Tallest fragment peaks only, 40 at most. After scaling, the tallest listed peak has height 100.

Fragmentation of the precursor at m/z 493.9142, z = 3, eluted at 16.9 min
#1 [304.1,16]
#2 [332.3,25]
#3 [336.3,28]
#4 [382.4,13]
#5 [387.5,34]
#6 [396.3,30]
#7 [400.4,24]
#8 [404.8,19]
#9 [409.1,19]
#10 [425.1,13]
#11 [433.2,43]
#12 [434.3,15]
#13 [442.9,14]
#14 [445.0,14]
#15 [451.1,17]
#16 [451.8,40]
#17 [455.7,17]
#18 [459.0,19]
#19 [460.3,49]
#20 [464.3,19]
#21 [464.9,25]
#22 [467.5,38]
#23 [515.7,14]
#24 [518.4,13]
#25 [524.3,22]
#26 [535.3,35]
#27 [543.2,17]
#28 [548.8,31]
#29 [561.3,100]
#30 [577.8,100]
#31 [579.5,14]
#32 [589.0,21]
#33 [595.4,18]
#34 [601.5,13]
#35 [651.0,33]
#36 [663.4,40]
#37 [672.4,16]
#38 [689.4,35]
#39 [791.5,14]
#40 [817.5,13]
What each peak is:
y2	304.1
y3	433.2
y4	561.3
y5	689.4
y6	817.5
y6 2+	409.1
y9 2+	579.5
b4	535.3
b5	663.4
b5 2+	332.3
b6	791.5
b6 2+	396.3
b7 2+	460.3
b8 2+	524.3
b9 2+	589.0
y5-NH3	672.4
y6-H2O 2+	400.4
y3 13C	434.3
Possible sequences:
- QH[+57.0215]VLQQQQEER - 50%
- [+57.0215]-QHVLQQQQEER - 20%
The site of the modification is ambiguous.
Precursor neutral mass: 1478.721 Da

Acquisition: Species in the dataset: Mus musculus and Rattus norvegicus. Sample conditions: material: brain membrane fraction; treatment: affinity purification with anti-RTN4R; method: Orbitrap Elite, CID top10. Protein digestion was performed with trypsin. Expect fragment mass errors of up to 0.5 m/z.